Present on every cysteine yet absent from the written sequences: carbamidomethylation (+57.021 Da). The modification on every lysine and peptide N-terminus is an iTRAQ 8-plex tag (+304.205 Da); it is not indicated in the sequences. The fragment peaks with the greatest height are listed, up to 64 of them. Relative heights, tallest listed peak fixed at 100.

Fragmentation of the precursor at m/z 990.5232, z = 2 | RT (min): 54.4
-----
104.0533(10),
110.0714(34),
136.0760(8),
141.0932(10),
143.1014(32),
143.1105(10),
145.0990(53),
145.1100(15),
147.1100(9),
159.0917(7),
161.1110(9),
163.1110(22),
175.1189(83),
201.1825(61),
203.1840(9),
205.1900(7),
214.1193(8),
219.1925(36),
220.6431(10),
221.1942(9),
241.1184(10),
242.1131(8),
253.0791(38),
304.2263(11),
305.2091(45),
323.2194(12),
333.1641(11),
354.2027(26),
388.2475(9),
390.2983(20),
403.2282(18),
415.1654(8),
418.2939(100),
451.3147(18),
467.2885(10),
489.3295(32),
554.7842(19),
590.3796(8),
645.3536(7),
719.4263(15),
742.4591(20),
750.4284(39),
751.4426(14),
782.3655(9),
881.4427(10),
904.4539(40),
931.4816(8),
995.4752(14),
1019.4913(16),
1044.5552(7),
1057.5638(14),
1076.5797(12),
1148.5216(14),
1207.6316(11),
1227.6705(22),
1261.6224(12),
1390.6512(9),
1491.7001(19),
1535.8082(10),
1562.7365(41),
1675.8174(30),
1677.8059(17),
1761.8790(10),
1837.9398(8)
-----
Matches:
#1 IATELEDMQIEVER, probability 0.90
Matched intensity: 37% | Bond coverage: 11 of 13 | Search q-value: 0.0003 | Protein: Paramyosin (C7M84_008709, A0A3R7M4R5) | Protein positions: 10-23 | Stretches of unproven order: I10-E11, V12-E13
Labelled peaks: {"175.1189": "y1", "403.2282": "y3", "645.3536": "y5", "904.4539": "y7", "1019.4913": "y8", "1148.5216": "y9", "1261.6224": "y10", "1390.6512": "y11", "1491.7001": "y12", "1562.7365": "y13", "418.2939": "b1", "489.3295": "b2", "590.3796": "b3", "719.4263": "b4", "1076.5797": "b7", "1207.6316": "b8", "390.2983": "a1", "104.0533": "imm. M"}

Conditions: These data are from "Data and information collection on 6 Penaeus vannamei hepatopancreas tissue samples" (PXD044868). organism=Penaeus vannamei. Sample details: material: hepatopancreas; treatment: white spot syndrome virus infection; time: 12 h post infection. Enzyme used for proteolysis: trypsin. Mass spectrometer used: Q Exactive HF.